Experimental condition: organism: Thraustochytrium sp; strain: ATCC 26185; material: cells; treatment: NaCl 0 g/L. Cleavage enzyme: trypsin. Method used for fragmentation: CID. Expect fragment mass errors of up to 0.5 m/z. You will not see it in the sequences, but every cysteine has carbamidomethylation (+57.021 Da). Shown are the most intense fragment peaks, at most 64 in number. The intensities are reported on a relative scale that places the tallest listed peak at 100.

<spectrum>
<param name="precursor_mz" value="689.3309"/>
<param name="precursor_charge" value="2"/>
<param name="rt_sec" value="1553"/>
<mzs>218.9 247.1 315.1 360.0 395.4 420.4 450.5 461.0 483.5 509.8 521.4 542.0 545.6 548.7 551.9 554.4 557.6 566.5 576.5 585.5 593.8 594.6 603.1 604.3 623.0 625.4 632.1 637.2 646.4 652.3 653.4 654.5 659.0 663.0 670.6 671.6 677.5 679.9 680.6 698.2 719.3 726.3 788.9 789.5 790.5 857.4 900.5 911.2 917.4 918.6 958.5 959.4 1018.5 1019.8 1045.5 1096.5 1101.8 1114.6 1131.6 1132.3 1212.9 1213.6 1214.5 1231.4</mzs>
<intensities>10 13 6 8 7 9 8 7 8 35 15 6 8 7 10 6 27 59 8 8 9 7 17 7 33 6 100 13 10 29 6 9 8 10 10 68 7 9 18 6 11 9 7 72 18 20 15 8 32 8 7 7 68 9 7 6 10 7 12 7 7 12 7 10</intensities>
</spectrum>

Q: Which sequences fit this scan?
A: DMLTQHMTSSVK (firm, 99%)

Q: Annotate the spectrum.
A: 521.4 -> y5, 652.3 -> y6, 789.5 -> y7, 395.4 -> y7++, 917.4 -> y8, 1018.5 -> y9, 509.8 -> y9++, 1131.6 -> y10, 566.5 -> y10++, 632.1 -> y11++, 247.1 -> b2, 360.0 -> b3, 726.3 -> b6, 857.4 -> b7, 958.5 -> b8, 1045.5 -> b9, 1231.4 -> b11, 900.5 -> y8-NH3, 623.0 -> y11-H2O++, 1213.6 -> b11-H2O, 420.4 -> y4 or b7-H2O++, 680.6 -> p-H2O++, 653.4 -> y6 M+1, 790.5 -> y7 M+1, 918.6 -> y8 M+1

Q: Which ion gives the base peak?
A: The peak at m/z 632.1 is assigned to y11++, which represents the last 11 residues (MLTQHMTSSVK), charge 2+.

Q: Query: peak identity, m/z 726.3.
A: mz=726.3; ion=b6; description=the first 6 residues (DMLTQH), charge 1+

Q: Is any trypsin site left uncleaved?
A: Zero missed sites.